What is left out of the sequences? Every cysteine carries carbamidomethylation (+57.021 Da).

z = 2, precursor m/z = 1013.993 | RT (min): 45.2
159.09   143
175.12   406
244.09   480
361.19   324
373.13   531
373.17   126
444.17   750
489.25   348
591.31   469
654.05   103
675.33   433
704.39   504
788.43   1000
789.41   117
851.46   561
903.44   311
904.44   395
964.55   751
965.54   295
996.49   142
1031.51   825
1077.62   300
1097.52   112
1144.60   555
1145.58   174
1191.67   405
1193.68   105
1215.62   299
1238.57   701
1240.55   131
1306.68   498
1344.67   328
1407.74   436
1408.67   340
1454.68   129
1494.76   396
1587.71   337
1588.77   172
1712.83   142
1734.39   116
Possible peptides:
  DSIGCSTN[Deamidated]NILFLTDVTR | confident
Chemical formula: C85H139N23O32S
Calculated mass: 2025.9677 Da
Explained intensity: 36%
Backbone bonds with an ion: 11 of 17
From protein: Enolase-phosphatase E1 (ENOPH1, Q9UHY7)
Protein positions: 198-215
Neutral mass: 2025.971 Da
Stretches of unproven order: D1-G4, T14-T17
What each peak is:
ion	m/z
y1	175.12
b4	373.17
y5	591.31
y6	704.39
y7	851.46
y16-NH3²⁺	904.44
y8	964.55
y9	1077.62
y10	1191.67
y11	1306.68
y12	1407.74
y13	1494.76

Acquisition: Sampled organism(s): Homo sapiens. Sample details: run type: fraction series; strain: Hep3B; material: cells; health: hepatocellular carcinoma; method: Q Exactive, data-dependent LC-MS/MS; fraction: fraction 7. Which fragmentation method? HCD.